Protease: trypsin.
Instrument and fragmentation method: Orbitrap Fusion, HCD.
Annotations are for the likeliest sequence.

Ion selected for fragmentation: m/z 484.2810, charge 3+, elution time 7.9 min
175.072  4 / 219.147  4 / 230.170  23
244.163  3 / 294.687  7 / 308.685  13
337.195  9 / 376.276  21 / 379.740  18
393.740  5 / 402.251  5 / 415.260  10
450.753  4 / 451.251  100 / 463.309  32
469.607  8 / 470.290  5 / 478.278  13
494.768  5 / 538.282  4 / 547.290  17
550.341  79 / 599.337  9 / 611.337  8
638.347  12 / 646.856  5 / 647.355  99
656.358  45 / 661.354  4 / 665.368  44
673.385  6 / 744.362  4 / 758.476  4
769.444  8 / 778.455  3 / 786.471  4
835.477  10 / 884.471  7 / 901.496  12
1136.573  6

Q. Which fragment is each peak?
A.
376.276	y1
463.309	y2
550.341	y3
665.368	y4
778.455	y5
835.477	y6
244.163	b2^2
308.685	b3^2
673.385	b4
337.195	b4^2
786.471	b5
393.740	b5^2
901.496	b6
451.251	b6^2
494.768	b7^2
538.282	b8^2
647.355	y4-18
470.290	b2-17
599.337	b3-17
656.358	b4-17
769.444	b5-17
884.471	b6-17
758.476	a5
478.278	precursor-18^3
175.072	internal-SS
230.170	whole tag

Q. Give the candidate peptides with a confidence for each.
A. [TMT6plex]-RTEGIDSSK[TMT6plex]
Chance of being right: 0.99